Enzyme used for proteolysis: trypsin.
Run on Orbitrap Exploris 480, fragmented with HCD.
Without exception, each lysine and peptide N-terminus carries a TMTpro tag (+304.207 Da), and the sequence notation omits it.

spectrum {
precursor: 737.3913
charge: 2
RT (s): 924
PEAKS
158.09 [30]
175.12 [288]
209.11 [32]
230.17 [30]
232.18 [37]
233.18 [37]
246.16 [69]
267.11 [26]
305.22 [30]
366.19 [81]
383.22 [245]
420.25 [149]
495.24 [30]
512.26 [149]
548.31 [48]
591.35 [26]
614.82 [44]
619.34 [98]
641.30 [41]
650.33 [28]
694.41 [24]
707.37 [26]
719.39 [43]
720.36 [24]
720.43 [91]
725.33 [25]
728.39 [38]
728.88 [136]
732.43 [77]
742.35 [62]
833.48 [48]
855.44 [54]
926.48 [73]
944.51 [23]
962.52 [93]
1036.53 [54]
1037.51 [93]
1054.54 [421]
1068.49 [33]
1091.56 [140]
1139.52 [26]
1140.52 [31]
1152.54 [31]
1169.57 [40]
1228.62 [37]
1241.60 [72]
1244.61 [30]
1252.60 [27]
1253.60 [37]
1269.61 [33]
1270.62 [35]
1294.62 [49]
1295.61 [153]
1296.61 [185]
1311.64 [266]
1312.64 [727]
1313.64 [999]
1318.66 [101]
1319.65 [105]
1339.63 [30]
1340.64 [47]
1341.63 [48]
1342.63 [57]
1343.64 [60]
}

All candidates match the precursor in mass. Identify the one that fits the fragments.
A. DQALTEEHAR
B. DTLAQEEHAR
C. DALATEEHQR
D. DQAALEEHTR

A. Series b and y, matched ions: 19 for A, 13 for B, 4 for C and 8 for D.

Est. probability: 99%
Peak labels:
y1	175.12
y2	246.16
y3	383.22
y4	512.26
y5	641.30
y6	742.35
y7	855.44
y8	926.48
y9	1054.54
b1	420.25
b2	548.31
b3	619.34
b4	732.43
b5	833.48
b6	962.52
b7	1091.56
b8	1228.62
b8 2+	614.82
b9 2+	650.33
y1-NH3	158.09
y3-NH3	366.19
y4-NH3	495.24
y6-NH3	725.33
y9-H2O	1036.53
y9-NH3	1037.51
b6-H2O	944.51
a3	591.35
precursor-H2O 2+	728.39
precursor-NH3 2+	728.88
int HA	209.11
int EH	267.11
whole tag	305.22